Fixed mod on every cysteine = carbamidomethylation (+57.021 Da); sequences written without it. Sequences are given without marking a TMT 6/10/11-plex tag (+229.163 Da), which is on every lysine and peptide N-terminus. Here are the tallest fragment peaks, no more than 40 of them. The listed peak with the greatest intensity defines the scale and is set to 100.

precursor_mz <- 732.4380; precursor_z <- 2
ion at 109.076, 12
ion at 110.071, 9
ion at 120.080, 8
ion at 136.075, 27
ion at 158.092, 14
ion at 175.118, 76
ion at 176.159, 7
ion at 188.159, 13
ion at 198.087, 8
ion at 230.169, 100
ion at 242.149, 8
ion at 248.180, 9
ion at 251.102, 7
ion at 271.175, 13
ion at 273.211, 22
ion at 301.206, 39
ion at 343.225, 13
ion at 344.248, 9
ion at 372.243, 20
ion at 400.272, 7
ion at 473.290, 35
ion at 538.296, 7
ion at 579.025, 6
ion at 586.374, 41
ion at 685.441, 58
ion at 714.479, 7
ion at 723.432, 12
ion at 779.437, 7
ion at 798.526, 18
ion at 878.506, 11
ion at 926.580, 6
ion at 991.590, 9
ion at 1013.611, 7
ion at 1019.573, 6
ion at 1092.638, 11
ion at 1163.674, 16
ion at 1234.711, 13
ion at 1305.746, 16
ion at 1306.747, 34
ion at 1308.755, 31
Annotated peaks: y1 +R = 175.118, y4 +SYL = 538.296, y6 +IQ = 779.437, y7 +V = 878.506, y8 +I = 991.590, y9 +T = 1092.638, y10 +A = 1163.674, b1 +A = 301.206, b2 +A = 372.243, b3 +T = 473.290, b4 +I = 586.374, b5 +V = 685.441, b6 +I = 798.526, b7 +Q = 926.580, b8 +S = 1013.611, y1-NH3 = 158.092, y2-NH3 = 271.175, a1 = 273.211, a2 = 344.248, parent-H2O²⁺ = 723.432, int(IQ) = 242.149, int(SY) = 251.102, imm Y = 136.075, cleaved tag = 230.169
Call: AATIVIQSYLR
Chance of being right: 0.99
Theoretical neutral mass: 1462.8711 Da | Mass error: -6.6 ppm | Protein: Unconventional myosin-Va (Myo5a, Q99104) | Protein positions: 839-849 | Protein's organism: Mus musculus | Order taken from the database: Y9-L10

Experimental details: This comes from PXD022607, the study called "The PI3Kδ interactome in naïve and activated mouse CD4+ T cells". Taxonomy: Mus musculus. The sample: material: CD4+ T cell blasts; extract: streptavidin affinity purification; mixed: p110δ-AviTag vs control pull-down, unstimulated vs TCR-stimulated. Protein cleavage by trypsin. These are HCD spectra acquired on Q Exactive Plus.